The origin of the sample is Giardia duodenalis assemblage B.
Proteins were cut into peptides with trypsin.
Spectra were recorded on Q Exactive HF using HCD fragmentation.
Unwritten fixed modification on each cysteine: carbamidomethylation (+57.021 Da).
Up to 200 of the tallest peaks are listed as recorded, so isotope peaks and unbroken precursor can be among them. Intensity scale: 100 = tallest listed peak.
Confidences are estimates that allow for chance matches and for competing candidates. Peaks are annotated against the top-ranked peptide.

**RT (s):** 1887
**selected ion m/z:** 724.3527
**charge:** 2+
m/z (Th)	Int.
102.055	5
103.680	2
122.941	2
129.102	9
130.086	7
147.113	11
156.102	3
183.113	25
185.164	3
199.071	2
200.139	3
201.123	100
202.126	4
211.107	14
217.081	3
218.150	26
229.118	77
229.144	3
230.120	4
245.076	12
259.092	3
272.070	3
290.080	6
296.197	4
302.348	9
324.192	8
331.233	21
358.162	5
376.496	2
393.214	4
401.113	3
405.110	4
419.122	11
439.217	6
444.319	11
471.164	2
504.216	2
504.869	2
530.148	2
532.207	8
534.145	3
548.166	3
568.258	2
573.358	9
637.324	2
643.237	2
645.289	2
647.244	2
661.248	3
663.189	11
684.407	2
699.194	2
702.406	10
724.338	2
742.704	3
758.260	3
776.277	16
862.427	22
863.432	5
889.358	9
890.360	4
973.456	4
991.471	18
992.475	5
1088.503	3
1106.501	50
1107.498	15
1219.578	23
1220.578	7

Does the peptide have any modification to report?
No, there is none to report.

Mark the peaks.
147.113 = y(1) +K, 218.150 = y(2) +A, 331.233 = y(3) +I, 444.319 = y(4) +I, 573.358 = y(5) +E, 702.406 = y(6) +E, 862.427 = y(7) +C, 991.471 = y(8) +E, 1106.501 = y(9) +D, 1219.578 = y(10) +I, 229.118 = b(2) +EV, 129.102 = y(1)-H2O, 130.086 = y(1)-NH3, 200.139 = y(2)-H2O, 973.456 = y(8)-H2O, 1088.503 = y(9)-H2O, 211.107 = b(2)-H2O, 324.192 = b(3)-H2O, 439.217 = b(4)-H2O, 568.258 = b(5)-H2O, 102.055 = a(1), 201.123 = a(2), 217.081 = int DE-CO, 245.076 = int DE, 259.092 = int EE, 272.070 = int EC-H2O, 290.080 = int EC, 358.162 = int IDE, 401.113 = int ECE-H2O, 405.110 = int DEC, 419.122 = int ECE, 532.207 = int CEEI, 534.145 = int DECE, 548.166 = int ECEE, 202.126 = a(2) M+1, 230.120 = b(2) M+1, 863.432 = y(7) M+1, 992.475 = y(8) M+1, 1107.498 = y(9) M+1, 1220.578 = y(10) M+1

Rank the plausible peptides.
EVIDECEEIIAK (confidence 99%)

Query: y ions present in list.
y1, y2, y3, y4, y5, y6, y7, y8, y9 and y10.